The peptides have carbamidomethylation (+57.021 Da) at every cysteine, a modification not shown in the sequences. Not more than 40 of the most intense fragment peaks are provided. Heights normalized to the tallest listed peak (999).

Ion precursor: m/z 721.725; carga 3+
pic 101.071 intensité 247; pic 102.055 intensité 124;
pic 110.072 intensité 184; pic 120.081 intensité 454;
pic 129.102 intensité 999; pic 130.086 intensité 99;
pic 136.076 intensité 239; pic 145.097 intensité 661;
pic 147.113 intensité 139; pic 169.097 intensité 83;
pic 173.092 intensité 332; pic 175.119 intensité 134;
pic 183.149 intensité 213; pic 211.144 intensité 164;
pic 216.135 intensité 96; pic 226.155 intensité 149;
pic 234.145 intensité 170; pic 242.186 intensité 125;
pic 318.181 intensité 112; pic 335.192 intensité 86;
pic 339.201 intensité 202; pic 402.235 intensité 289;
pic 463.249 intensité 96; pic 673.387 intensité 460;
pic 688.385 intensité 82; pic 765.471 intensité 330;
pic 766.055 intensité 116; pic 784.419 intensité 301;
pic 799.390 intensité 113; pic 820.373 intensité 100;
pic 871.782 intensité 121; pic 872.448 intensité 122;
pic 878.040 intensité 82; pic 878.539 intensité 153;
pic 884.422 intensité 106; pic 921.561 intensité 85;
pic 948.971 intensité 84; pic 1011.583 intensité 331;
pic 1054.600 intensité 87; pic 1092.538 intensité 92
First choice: none found
Measured neutral mass: 2162.153 Da

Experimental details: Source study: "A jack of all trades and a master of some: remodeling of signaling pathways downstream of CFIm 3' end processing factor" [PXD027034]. Source organism: Homo sapiens. Recorded for this sample: material: cultured cells (cell line). Mass spectrometer: Q Exactive HF.